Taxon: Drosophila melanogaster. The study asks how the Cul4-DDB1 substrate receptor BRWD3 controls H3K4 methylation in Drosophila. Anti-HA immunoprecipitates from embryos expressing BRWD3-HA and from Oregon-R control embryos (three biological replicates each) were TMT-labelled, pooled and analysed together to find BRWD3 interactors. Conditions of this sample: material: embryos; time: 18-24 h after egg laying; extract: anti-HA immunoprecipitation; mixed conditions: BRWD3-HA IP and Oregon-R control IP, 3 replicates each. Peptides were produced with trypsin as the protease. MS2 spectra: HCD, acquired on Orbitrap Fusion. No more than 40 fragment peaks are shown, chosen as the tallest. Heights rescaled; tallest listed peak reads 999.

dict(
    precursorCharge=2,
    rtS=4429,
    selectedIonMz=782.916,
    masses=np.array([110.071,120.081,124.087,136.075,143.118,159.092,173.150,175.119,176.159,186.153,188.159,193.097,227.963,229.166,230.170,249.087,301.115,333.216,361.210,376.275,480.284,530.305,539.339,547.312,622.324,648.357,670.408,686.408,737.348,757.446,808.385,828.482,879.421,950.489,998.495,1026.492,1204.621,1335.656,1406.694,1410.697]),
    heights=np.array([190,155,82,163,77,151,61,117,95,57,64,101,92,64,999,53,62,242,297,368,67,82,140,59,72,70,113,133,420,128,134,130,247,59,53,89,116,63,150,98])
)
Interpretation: (+229.16)-MFNDAAFYK(+229.16), very high, 99%
PTMs: a TMT 6/10/11-plex tag on the N-terminus and a TMT 6/10/11-plex tag on K9
Elemental formula: C68[13C]8H111N13[15N]2O18S
Monoisotopic mass: 1563.8161 Da
Intensity explained: 68%
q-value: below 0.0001
From protein: E3 ubiquitin-protein ligase listerin (Ltn1, Q9VW09)
Taxon: Drosophila melanogaster
Measured neutral mass: 1563.817 Da
Peak identities:
120.081 → imm(F)
136.075 → imm(Y)
230.170 → tag ion
301.115 → internal NDA
333.216 → a1
361.210 → b1
376.275 → y1
480.284 → a2
539.339 → y2
622.324 → b3
686.408 → y3
737.348 → b4
757.446 → y4
808.385 → b5
828.482 → y5
879.421 → b6
998.495 → a7
1026.492 → b7
1204.621 → y8